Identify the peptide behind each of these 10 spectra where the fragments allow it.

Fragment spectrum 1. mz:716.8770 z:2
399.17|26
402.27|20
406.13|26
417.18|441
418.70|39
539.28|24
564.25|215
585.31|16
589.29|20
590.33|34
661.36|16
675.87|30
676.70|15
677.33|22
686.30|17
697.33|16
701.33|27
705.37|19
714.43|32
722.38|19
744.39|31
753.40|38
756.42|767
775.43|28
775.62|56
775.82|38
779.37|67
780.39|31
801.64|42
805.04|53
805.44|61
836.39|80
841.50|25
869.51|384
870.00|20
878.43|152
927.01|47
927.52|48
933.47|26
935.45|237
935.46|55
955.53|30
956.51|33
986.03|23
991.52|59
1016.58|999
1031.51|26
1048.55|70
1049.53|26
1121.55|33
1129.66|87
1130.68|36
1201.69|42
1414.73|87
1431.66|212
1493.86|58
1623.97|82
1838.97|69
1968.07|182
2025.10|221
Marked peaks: y9 at 1016.58, y7 at 756.42, b3 at 417.18, y8 at 869.51, b4 at 564.25, y10 at 1129.66, b3-H2O at 399.17, PQELA internal at 539.28, b5 at 677.33, y4 at 402.27
ID: [Formyl]-M[Oxidation]QIFLPQELAAK - about even

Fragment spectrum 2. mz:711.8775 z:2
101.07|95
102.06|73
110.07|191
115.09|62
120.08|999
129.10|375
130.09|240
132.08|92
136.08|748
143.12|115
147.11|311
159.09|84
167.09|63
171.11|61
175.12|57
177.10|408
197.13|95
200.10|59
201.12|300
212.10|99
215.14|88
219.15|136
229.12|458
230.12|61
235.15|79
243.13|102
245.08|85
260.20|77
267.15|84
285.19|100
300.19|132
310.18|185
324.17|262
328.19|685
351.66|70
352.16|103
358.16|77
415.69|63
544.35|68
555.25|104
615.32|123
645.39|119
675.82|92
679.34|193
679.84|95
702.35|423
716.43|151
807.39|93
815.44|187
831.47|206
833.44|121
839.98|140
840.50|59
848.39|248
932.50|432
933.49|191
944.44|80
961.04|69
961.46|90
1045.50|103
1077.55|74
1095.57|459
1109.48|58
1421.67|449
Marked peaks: Y immonium at 136.08, b3 at 328.19, y10 at 1095.57, b2 at 229.12, y9 at 932.50, y1-H2O at 129.10, y1 at 147.11, a2 at 201.12, y1-NH3 at 130.09, y8 at 831.47, b3-H2O at 310.18, y7 at 716.43, a3 at 300.19, y6 at 645.39, y2 at 260.20, y10-H2O at 1077.55, y5 at 544.35
ID: S[Formyl]IVYTDATGNILK - about even / [Formyl]-SIVYTDATGNILK - less likely

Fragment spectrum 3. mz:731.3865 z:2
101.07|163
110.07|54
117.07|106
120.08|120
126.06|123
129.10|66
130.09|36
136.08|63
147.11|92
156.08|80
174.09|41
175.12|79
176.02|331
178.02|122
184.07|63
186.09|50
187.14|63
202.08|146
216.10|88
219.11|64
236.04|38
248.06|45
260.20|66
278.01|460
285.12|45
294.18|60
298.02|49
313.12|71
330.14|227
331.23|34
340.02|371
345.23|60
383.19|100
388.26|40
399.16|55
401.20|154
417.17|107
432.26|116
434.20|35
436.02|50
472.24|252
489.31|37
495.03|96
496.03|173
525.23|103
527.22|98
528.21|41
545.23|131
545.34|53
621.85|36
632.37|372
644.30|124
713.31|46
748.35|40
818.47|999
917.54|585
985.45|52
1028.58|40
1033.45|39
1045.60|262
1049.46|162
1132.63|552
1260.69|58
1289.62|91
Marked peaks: y8 at 818.47, y9 at 917.54, y11 at 1132.63, y6 at 632.37, y10 at 1045.60, b3 at 330.14, Q immonium at 101.07, b2 at 202.08, b5 at 545.23, b6 at 644.30, y4 at 432.26, b4 at 417.17, a1 at 117.07, b5-H2O at 527.22, QS internal at 216.10, y1 at 175.12, b3-NH3 at 313.12, b2-H2O at 184.07, y3 at 345.23, y12 at 1260.69, b4-H2O at 399.16, y5 at 545.34, GQ internal at 186.09, b7-H2O at 713.31, a2 at 174.09, y10-NH3 at 1028.58, y12-H2O 2+ at 621.85
ID: [Carbamidomethyl]-SGQSQVSVSLSGIR - more likely than not

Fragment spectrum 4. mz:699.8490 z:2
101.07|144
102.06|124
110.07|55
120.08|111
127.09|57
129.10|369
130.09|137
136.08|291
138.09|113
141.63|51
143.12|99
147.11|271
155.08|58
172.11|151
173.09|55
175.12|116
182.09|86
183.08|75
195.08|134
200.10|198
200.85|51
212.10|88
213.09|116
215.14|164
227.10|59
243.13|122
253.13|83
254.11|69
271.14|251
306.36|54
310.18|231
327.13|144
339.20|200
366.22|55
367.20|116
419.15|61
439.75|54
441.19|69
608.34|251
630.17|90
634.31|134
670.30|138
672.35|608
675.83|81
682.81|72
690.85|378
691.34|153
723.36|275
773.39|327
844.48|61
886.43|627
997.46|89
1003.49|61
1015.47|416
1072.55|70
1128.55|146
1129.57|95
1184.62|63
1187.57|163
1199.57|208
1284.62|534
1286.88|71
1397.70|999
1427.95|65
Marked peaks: y7 at 886.43, y8 at 1015.47, precursor-H2O 2+ at 690.85, y1-H2O at 129.10, Y immonium at 136.08, y6 at 723.36, y1 at 147.11, b3 at 271.14, y5 at 608.34, y2 at 310.18, b2 at 200.10, IE-CO internal at 215.14, precursor-NH3 2+ at 691.34, a2 at 172.11, y9 at 1128.55, a1 at 101.07, y1-NH3 at 130.09, E immonium at 102.06, IE internal at 243.13, b4-NH3 at 367.20, y8-H2O at 997.46, b2-H2O at 182.09, b3-H2O at 253.13, b2-NH3 at 183.08, b3-NH3 at 254.11, b4-H2O at 366.22
ID: QAAIEYN[Deamidated]GQIYK - almost certain
Mass error: +0.5 ppm

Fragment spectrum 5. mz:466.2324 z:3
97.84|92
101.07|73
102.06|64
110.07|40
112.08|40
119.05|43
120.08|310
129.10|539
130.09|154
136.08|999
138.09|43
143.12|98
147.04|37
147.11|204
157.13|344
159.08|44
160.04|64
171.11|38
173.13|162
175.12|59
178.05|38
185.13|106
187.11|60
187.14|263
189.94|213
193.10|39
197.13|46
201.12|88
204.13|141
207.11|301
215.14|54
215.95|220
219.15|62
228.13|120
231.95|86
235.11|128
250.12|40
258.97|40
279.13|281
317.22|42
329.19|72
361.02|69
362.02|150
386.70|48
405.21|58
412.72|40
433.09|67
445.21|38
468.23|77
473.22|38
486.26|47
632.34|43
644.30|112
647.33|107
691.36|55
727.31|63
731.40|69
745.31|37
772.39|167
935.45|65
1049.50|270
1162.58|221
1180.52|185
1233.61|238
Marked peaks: Y immonium at 136.08, a2 at 207.11, y8 at 1049.50, y10 at 1233.61, y9 at 1162.58, y6 at 772.39, b2 at 235.11, y5 at 644.30, y7 2+ at 468.23, y3 at 329.19, y7 at 935.45, E immonium at 102.06, y1 at 175.12, y6 2+ at 386.70, b4-NH3 at 445.21
ID: YALNYKEE[Carbamidomethyl]GPR - less likely / YALNYKE[Carbamidomethyl]EGPR - less likely

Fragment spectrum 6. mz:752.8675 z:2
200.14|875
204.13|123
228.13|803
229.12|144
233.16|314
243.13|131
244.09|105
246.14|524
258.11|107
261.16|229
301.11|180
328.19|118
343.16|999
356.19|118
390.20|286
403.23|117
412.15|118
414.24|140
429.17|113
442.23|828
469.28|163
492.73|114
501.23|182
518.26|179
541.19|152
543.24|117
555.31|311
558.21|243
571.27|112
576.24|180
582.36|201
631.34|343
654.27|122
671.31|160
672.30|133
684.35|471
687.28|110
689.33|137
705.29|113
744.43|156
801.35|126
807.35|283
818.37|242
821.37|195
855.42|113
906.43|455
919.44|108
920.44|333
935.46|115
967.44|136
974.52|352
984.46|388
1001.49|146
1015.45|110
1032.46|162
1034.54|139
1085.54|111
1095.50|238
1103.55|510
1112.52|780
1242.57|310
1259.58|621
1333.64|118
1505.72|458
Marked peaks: no assignments
ID: no peptide assigned

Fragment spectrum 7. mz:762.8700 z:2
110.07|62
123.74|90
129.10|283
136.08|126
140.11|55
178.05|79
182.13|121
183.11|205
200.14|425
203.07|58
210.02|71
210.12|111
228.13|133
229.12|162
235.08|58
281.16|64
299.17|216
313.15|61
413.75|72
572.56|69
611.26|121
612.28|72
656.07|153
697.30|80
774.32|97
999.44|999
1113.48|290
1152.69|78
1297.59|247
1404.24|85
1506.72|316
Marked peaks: y7 at 999.44, a2 at 200.14, y8 at 1113.48, y1-H2O at 129.10, y10 at 1297.59, b3 at 299.17, b2 at 228.13, Y immonium at 136.08, y4 at 611.26, b2-H2O at 210.12, y5 at 774.32, b3-H2O at 281.16
ID: QVALNPQYDYE[Carbamidomethyl]K - about even / QVALNPQYD[Carbamidomethyl]YEK - less likely

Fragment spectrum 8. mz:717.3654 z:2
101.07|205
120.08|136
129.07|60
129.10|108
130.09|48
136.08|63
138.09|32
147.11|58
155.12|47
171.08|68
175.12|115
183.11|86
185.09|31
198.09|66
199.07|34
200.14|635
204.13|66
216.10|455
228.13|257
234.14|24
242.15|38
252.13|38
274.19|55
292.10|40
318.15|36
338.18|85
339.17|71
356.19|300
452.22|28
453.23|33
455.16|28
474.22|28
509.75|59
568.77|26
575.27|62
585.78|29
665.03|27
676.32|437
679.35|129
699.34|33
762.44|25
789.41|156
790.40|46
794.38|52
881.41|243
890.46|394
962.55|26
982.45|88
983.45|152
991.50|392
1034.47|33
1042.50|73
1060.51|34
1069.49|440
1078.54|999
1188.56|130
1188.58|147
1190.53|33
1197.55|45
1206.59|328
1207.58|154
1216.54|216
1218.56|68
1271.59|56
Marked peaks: y9 at 1078.54, a2 at 200.14, QS internal at 216.10, y5 at 676.32, y7 at 890.46, y8 at 991.50, y10 at 1206.59, b3 at 356.19, b2 at 228.13, Q immonium at 101.07, y6 at 789.41, y10-H2O at 1188.58, y1 at 175.12, b3-H2O at 338.18, b3-NH3 at 339.17, QS-H2O internal at 198.09, y4 at 575.27, y2 at 274.19, LQ internal at 242.15
ID: NLQSTTITD[Carbamidomethyl]EVR - about even / NLQSTTITDE[Carbamidomethyl]VR - less likely

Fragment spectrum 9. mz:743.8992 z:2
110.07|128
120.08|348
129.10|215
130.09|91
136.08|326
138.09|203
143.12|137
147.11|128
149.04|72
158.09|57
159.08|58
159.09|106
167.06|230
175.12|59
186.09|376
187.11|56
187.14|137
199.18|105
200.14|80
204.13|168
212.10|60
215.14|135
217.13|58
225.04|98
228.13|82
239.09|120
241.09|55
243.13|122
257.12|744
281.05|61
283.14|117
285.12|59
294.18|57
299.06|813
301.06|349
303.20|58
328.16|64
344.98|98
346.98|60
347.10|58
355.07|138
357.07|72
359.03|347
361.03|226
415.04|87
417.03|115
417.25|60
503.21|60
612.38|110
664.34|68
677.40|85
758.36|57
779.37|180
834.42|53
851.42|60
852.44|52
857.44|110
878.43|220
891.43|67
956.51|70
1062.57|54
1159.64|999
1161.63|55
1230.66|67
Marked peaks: y9 at 1159.64, b3 at 257.12, b2 at 186.09, F immonium at 120.08, y1-H2O at 129.10, y1 at 147.11, y1-NH3 at 130.09, y10 at 1230.66, b4 at 328.16, a2 at 158.09
ID: ANAAPFE[Carbamidomethyl]ELQLVK - less likely / ANAAPFEE[Carbamidomethyl]LQLVK - less likely

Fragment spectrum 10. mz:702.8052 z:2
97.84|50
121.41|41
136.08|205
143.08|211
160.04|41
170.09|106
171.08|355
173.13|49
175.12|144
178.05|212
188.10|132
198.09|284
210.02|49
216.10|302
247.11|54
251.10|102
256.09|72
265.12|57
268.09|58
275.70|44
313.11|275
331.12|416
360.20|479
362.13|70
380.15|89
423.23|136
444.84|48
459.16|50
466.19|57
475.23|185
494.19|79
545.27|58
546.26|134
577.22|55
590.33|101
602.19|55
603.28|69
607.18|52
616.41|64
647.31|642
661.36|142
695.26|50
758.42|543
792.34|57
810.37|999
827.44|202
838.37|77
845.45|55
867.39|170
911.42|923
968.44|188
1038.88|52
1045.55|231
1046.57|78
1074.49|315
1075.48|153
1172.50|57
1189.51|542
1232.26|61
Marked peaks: y7 at 810.37, y8 at 911.42, y6 at 647.31, y10 at 1189.51, y3 at 360.20, b3 at 331.12, y9 at 1074.49, b2 at 216.10, b2-H2O at 198.09, b3-H2O at 313.11, Y immonium at 136.08, y4 at 475.23, y1 at 175.12, y5 at 546.26, a2 at 188.10, TDY internal at 380.15, b4 at 494.19, TDY-H2O internal at 362.13, YT internal at 265.12, a4 at 466.19, b5-H2O at 577.22, YT-H2O internal at 247.11
ID: [Carbamidomethyl]-GTDYTYTADGQR - more likely than not

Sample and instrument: Sample source (organism): Flavobacterium johnsoniae. Protein digestion was performed with trypsin. Note that the instrument was Q Exactive Plus. Fragment m/z values are singly charged equivalents where a charge could be assigned, and as recorded otherwise.